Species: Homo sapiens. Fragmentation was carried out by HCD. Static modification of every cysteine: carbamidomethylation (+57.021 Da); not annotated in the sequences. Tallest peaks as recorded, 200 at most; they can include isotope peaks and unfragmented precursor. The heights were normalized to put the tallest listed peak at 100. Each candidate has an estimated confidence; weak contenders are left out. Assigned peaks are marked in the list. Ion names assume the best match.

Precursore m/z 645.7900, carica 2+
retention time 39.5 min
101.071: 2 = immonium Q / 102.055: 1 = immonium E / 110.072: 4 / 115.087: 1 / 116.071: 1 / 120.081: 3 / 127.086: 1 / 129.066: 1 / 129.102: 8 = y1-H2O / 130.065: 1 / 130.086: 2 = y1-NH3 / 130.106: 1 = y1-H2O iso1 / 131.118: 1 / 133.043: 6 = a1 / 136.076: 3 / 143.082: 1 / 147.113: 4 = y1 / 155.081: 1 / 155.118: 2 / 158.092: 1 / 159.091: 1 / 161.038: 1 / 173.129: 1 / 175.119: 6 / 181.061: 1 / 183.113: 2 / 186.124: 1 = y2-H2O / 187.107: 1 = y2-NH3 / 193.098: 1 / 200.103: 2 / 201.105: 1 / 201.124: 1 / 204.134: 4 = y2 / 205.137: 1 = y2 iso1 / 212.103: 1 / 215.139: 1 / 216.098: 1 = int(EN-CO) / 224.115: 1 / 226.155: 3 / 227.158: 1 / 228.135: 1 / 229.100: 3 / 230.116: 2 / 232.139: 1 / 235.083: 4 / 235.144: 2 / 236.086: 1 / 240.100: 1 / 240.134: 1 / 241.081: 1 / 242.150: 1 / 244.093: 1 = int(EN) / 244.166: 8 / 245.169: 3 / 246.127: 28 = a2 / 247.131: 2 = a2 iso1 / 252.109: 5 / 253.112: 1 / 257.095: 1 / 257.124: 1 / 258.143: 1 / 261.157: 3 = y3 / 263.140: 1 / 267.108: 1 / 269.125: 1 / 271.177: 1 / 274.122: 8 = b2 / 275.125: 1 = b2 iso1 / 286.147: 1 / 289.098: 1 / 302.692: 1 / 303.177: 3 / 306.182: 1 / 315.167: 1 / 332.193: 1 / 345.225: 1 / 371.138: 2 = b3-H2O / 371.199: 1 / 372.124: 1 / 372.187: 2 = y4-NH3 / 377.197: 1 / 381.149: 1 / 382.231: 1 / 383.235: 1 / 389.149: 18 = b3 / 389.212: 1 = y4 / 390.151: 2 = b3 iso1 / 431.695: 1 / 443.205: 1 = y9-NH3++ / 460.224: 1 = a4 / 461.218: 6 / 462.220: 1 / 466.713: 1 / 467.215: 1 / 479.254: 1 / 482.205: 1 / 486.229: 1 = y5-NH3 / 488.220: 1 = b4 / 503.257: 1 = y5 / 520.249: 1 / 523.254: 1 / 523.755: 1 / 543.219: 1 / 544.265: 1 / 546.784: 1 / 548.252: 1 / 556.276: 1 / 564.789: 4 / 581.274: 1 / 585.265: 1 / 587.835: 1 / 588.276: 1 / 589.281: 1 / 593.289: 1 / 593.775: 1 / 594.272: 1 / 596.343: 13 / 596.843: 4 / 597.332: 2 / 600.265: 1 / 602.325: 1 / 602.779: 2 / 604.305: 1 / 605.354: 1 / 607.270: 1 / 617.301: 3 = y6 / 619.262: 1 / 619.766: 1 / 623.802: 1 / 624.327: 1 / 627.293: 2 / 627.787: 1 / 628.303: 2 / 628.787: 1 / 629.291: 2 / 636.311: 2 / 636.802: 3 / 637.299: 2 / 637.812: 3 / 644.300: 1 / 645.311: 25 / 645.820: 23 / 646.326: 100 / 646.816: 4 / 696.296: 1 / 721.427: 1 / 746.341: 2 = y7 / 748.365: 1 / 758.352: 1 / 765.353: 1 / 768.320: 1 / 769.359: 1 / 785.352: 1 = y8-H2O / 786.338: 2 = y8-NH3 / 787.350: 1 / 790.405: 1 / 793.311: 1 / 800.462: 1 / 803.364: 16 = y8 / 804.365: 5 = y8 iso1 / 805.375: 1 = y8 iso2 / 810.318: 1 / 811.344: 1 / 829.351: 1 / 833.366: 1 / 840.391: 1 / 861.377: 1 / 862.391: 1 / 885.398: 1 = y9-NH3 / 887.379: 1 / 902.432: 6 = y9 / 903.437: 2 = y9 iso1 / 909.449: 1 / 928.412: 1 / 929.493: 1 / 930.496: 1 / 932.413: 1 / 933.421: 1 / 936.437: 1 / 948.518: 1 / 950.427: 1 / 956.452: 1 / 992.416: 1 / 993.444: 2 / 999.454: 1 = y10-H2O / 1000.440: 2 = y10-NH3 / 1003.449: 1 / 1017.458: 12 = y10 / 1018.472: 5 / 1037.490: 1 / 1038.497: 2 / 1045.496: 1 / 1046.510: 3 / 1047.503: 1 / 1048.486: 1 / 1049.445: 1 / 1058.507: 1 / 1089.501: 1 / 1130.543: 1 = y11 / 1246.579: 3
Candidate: CLDVGENNQGGK 99%
Formula: C50H83N17O21S
Error: -1.2 ppm
Explained intensity: 31%
Source protein: Polypeptide N-acetylgalactosaminyltransferase 3 (GALNT3, Q14435)
Residues: 517-528